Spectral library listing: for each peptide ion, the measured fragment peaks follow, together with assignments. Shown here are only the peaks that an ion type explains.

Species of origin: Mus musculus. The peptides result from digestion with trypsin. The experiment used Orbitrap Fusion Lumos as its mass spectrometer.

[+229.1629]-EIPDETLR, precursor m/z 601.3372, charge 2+
158.093		20 (y1-NH3)
175.119		100 (y1)
230.170		69 (intact tag)
271.177		15 (y2-NH3)
288.204		15 (y2)
308.161		6 (y5-H2O^2)
326.171		9 (internal IPD)
331.219		10 (a1)
359.213		17 (b1)
372.225		7 (y3-NH3)
389.251		28 (y3)
455.213		5 (internal IPDE)
518.293		21 (y4)
592.332		6 (p-H2O^2)
656.382		12 (a4)
684.377		56 (b4)
785.424		22 (a5)
813.419		54 (b5)
886.472		15 (a6)
896.456		20 (b6-H2O)
914.466		28 (b6)
Probability correct: 98%

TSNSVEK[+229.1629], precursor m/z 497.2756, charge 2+
161.092		22 (a2)
171.077		5 (b2-H2O)
174.088		6 (internal SN-CO)
184.072		12 (internal SN-H2O)
189.087		15 (b2)
202.083		15 (internal SN)
230.171		49 (intact tag)
271.104		8 (internal SNS-H2O)
285.120		4 (b3-H2O)
289.115		4 (internal SNS)
372.152		8 (b4-H2O)
376.276		51 (y1)
390.163		4 (b4)
487.308		17 (y2-H2O)
505.319		100 (y2)
604.388		31 (y3)
691.419		21 (y4)
788.435		5 (y5-NH3)
805.462		6 (y5)
Probability correct: 99%